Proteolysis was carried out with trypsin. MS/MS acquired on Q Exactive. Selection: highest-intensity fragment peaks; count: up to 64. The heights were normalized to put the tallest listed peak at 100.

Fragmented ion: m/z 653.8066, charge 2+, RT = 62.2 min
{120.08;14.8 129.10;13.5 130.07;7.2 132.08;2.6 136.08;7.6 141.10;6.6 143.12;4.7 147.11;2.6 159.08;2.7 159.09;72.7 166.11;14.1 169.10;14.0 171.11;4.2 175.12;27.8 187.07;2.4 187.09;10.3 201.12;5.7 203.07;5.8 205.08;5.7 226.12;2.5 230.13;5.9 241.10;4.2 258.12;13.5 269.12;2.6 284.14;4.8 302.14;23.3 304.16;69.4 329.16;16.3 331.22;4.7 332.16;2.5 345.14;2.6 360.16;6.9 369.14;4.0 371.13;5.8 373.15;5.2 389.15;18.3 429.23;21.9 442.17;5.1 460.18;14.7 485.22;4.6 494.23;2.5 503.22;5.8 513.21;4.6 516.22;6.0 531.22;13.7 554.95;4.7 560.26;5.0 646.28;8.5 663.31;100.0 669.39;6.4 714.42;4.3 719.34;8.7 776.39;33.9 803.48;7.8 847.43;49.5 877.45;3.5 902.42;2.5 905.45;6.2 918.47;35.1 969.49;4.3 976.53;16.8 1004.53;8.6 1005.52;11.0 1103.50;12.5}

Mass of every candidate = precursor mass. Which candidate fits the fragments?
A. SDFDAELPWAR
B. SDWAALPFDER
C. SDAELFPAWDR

B; SDWAALPFDER.

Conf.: 99%
Ion assignments:
F immonium	120.08
W immonium	159.09
y1	175.12
b2	203.07
internal-WA-CO	230.13
internal-WA	258.12
y2	304.16
internal-WAA	329.16
y5 2+	332.16
internal-PFD	360.16
b3-H2O	371.13
internal-DWA	373.15
b3	389.15
b4-H2O	442.17
b4	460.18
a5	503.22
b5-H2O	513.21
b5	531.22
y5-NH3	646.28
y5	663.31
y6	776.39
y7	847.43
y8	918.47